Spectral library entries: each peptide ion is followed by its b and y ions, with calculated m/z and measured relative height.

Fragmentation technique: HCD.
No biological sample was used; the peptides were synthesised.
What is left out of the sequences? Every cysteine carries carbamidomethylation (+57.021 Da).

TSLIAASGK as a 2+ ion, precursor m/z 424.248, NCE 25
[147.113,14] y1
[189.087,52] b2
[204.134,5] y2
[291.166,12] y3
[302.171,21] b3
[330.208,14] y7++
[362.203,19] y4
[373.724,3] y8++
[415.255,22] b4
[433.241,89] y5
[546.325,100] y6
[557.329,6] b6
[659.409,97] y7
[746.441,24] y8

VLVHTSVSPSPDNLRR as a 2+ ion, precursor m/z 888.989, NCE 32
[175.119,97] y1
[213.160,23] b2
[449.287,32] b4
[550.335,30] b5
[558.347,100] y4
[637.367,19] b6
[664.849,6] y12++
[733.379,54] y13++
[736.435,14] b7
[770.427,7] y6
[782.913,33] y14++
[823.467,22] b8
[839.455,13] y15++
[857.459,6] y7
[954.512,26] y8
[1041.544,26] y9
[1140.612,9] y10
[1219.632,44] b12
[1227.644,18] y11
[1328.692,16] y12
[1602.860,25] b15

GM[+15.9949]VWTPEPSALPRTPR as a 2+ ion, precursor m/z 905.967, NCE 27
[175.119,15] y1
[205.064,31] b2
[272.172,26] y2
[304.133,32] b3
[373.219,12] y3
[490.212,25] b4
[497.793,100] y9++
[591.260,37] b5
[610.841,72] y11++
[626.373,17] y5
[661.365,27] y12++
[754.404,28] y13++
[803.939,11] y14++
[817.355,13] b7
[994.579,58] y9
[1220.675,63] y11
[1321.722,14] y12
[1507.802,8] y13

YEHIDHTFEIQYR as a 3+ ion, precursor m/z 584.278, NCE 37
[175.119,34] y1
[290.166,1] y4++
[293.113,16] b2
[338.182,24] y2
[398.175,20] b6++
[430.172,33] b3
[448.698,10] b7++
[466.241,44] y3
[543.256,6] b4
[547.275,8] y8++
[579.325,76] y4
[604.788,4] y9++
[658.283,19] b5
[661.330,4] y10++
[708.367,100] y5
[729.860,12] y11++
[794.381,3] y12++
[795.342,11] b6
[855.436,84] y6
[896.390,2] b7
[956.484,41] y7
[1093.542,18] y8
[1172.501,3] b9
[1208.569,24] y9
[1321.654,7] y10

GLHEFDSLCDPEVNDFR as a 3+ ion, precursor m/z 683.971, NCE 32
[175.119,7] y1
[308.172,15] b3
[322.187,63] y2
[393.674,3] b7++
[437.214,21] y3
[438.714,38] y7++
[450.217,2] b8++
[496.228,1] y8++
[551.257,23] y4
[584.283,8] b5
[650.326,37] y5
[699.310,13] b6
[750.327,2] b13++
[779.368,23] y6
[786.342,31] b7
[876.421,100] y7
[899.426,18] b8
[991.448,18] y8
[1059.456,3] b9
[1151.479,8] y9
[1174.483,12] b10

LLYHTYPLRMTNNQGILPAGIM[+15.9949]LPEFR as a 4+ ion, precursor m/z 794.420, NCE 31
[175.119,12] y1
[226.119,20] y3++
[227.175,5] b2
[274.645,7] y4++
[322.187,19] y2
[331.187,1] y5++
[404.705,5] y6++
[451.230,3] y3
[461.247,4] y7++
[525.276,2] y9++
[527.298,8] b4
[539.945,7] b13+++
[548.283,55] y4
[573.802,68] y10++
[582.631,3] b14+++
[601.638,15] b15+++
[628.345,11] b5
[630.344,14] y11++
[661.367,24] y5
[695.371,2] b11++
[752.392,6] b12++
[791.409,7] b6
[795.424,6] y21+++
[808.402,34] y6
[809.414,23] b13++
[873.443,13] b14++
[901.954,100] b15++
[921.486,6] y7
[958.496,62] b16++
[978.508,18] y8
[1001.545,5] b8
[1015.038,38] b17++
[1049.545,8] y9
[1127.594,8] b20++
[1146.598,46] y10
[1184.136,2] b21++
[1259.682,4] y11
[1389.735,3] b11
[1503.778,2] b12

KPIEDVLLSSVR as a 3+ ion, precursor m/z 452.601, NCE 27
[175.119,5] y1
[181.113,1] y3++
[224.629,2] y4++
[226.155,2] b2
[274.187,3] y2
[281.171,6] y5++
[292.158,1] b5++
[337.713,1] y6++
[339.239,2] b3
[341.692,1] b6++
[361.219,16] y3
[398.234,1] b7++
[448.251,100] y4
[454.776,1] b8++
[468.282,2] b4
[498.292,1] b9++
[561.336,70] y5
[583.309,19] b5
[674.420,9] y6
[682.377,64] b6
[773.488,1] y7
[795.461,37] b7
[888.515,1] y8
[908.545,2] b8
[1017.557,1] y9

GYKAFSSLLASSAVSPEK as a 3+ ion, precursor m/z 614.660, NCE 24
[147.113,7] y1
[187.108,1] y3++
[221.092,2] b2
[276.155,2] y2
[315.676,1] y6++
[349.187,5] b3
[359.193,6] y7++
[371.182,2] b7++
[373.208,40] y3
[402.709,14] y8++
[420.224,12] b4
[427.724,30] b8++
[438.227,10] y9++
[460.240,64] y4
[484.266,60] b9++
[494.769,13] y10++
[519.785,44] b10++
[559.309,70] y5
[563.301,16] b11++
[567.293,10] b5
[606.817,3] b12++
[630.346,62] y6
[638.343,2] y13++
[642.335,4] b13++
[654.325,6] b6
[691.869,5] b14++
[717.378,59] y7
[735.385,3] b15++
[741.357,20] b7
[804.410,100] y8
[811.443,1] y16++
[848.433,1] b17++
[854.441,77] b8
[875.447,74] y9
[967.525,25] b9
[988.531,13] y10
[1038.562,9] b10
[1101.615,1] y11
[1125.594,1] b11
[1212.626,1] b12
[1283.663,2] b13

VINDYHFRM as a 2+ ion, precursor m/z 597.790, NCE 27
[150.058,2] y1
[213.160,21] b2
[306.159,5] y2
[327.203,4] b3
[377.179,4] y5++
[434.692,3] y6++
[442.230,8] b4
[453.228,12] y3
[491.714,38] y7++
[523.264,13] b8++
[548.256,40] y8++
[590.287,20] y4
[605.293,2] b5
[742.352,5] b6
[753.350,20] y5
[868.377,23] y6
[982.420,100] y7
[1095.504,8] y8

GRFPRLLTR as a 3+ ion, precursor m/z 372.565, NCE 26
[175.119,29] y1
[195.129,3] y3++
[214.130,15] b2
[229.629,1] b4++
[251.671,4] y4++
[276.167,26] y2
[307.680,43] b5++
[329.722,2] y5++
[361.198,29] b3
[364.222,5] b6++
[378.248,53] y6++
[389.251,44] y3
[420.764,17] b7++
[451.782,100] y7++
[471.288,23] b8++
[502.335,34] y4

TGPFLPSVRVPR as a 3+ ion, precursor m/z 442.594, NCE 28
[159.076,9] b2
[175.119,1] y1
[256.129,1] b3
[272.172,1] y2
[357.224,1] y6++
[371.240,1] y3
[403.198,1] b4
[405.751,53] y7++
[462.293,56] y8++
[516.282,1] b5
[535.827,100] y9++
[584.353,63] y10++
[612.864,25] y11++
[713.442,1] y6
[810.494,2] y7

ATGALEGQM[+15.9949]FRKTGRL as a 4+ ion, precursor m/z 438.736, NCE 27
[132.102,5] y1
[173.092,29] b2
[230.114,16] b3
[301.151,3] b4
[342.196,1] y8+++
[345.224,1] y3
[365.738,3] y6++
[384.882,1] y9+++
[403.889,8] y10+++
[414.235,2] b5
[439.272,19] y7++
[446.272,2] y4
[446.903,10] y11+++
[484.598,38] y12+++
[508.277,15] y13+++
[512.790,13] y8++
[527.284,31] y14+++
[560.966,11] y15+++
[576.819,9] y9++
[605.330,100] y10++
[669.851,96] y11++
[726.393,35] y12++
[761.912,5] y13++
[790.422,3] y14++